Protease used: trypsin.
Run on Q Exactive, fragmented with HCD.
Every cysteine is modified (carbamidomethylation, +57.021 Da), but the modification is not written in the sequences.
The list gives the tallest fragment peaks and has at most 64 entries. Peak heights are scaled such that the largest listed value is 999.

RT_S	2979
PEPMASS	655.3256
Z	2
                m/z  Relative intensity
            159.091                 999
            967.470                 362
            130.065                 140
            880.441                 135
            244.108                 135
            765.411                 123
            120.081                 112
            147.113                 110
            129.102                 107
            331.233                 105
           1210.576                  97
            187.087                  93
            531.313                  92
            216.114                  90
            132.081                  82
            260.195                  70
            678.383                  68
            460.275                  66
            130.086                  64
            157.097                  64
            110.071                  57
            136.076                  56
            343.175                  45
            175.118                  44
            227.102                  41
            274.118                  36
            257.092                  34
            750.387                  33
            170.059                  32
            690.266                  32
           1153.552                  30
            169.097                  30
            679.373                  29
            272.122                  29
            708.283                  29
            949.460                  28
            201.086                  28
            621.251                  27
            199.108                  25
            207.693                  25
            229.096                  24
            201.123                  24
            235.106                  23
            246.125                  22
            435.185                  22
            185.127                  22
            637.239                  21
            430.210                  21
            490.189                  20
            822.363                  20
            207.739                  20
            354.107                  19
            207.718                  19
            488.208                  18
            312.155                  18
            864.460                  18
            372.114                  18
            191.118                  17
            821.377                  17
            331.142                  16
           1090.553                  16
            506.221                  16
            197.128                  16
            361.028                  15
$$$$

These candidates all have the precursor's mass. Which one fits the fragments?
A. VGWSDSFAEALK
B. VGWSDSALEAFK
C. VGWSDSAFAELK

Candidate A, VGWSDSFAEALK. The b and y ion matches total 14 for A, 10 for B and 12 for C.

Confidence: near certain
Interpreted peaks: 120.081 [imm(F)], 129.102 [a2], 130.086 [y1-NH3], 147.113 [y1], 157.097 [b2], 159.091 [imm(W)], 185.127 [AL internal], 201.086 [AE internal], 216.114 [GW-CO internal], 235.106 [SF internal], 244.108 [GW internal], 246.125 [WS-CO internal], 260.195 [y2], 272.122 [AEA internal], 274.118 [WS internal], 331.142 [GWS internal], 331.233 [y3], 343.175 [b3], 430.210 [b4], 435.185 [SFAE internal], 460.275 [y4], 531.313 [y5], 678.383 [y6], 765.411 [y7], 880.441 [y8], 949.460 [y9-H2O], 967.470 [y9], 1153.552 [y10], 1210.576 [y11]